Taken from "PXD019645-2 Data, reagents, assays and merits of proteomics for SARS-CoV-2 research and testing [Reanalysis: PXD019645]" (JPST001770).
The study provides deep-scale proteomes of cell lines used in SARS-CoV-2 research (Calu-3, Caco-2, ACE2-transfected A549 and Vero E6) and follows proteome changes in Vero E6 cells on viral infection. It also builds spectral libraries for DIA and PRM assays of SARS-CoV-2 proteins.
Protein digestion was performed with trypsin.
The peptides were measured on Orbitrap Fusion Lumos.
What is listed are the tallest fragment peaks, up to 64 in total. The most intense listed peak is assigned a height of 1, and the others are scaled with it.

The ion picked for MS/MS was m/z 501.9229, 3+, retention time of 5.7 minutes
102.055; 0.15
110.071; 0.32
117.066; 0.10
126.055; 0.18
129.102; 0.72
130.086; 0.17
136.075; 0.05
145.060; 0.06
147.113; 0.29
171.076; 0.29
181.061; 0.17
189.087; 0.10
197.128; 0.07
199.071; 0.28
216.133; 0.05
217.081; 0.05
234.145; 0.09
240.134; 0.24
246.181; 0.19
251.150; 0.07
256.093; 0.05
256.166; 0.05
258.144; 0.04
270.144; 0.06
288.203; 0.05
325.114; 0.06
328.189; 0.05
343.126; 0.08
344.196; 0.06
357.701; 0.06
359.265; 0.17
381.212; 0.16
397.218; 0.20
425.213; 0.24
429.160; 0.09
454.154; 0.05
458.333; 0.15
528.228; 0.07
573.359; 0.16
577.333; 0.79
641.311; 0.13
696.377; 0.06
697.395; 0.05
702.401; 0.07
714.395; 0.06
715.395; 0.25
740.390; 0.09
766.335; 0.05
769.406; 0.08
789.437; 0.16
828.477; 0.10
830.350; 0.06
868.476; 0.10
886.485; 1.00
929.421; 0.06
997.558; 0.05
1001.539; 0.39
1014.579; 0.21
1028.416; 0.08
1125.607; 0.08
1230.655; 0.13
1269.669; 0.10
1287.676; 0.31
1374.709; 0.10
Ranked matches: {"ESGSEKPSEDVLVK": "99%"}
Mods: none
Chemical formula: C63H106N16O26
Mass error: +0.3 ppm
Intensity explained: 57%
Bonds covered: 12 of 13
Measured neutral mass: 1502.747 Da
Residues the ladder does not order: S4-E5
Peak identities:
| m/z | ion |
|---|---|
| 147.113 | y1 |
| 246.181 | y2 |
| 359.265 | y3 |
| 458.333 | y4 |
| 573.359 | y5 |
| 702.401 | y6 |
| 789.437 | y7 |
| 886.485 | y8 |
| 1014.579 | y9 |
| 1230.655 | y11 |
| 1287.676 | y12 |
| 1374.709 | y13 |
| 217.081 | b2 |
| 129.102 | y1-H2O |
| 130.086 | y1-NH3 |
| 868.476 | y8-H2O |
| 997.558 | y9-NH3 |
| 1125.607 | y10-H2O |
| 1269.669 | y12-H2O |
| 199.071 | b2-H2O |
| 256.093 | b3-H2O |
| 343.126 | b4-H2O |
| 1028.416 | b10-H2O |
| 102.055 | a1 |
| 189.087 | a2 |
| 117.066 | int. SG-CO |
| 145.060 | int. SG |
| 240.134 | int. EK-H2O |
| 258.144 | int. EK |
| 328.189 | int. DVL |
| 429.160 | int. PSED |
| 528.228 | int. PSEDV |
| 641.311 | int. PSEDVL |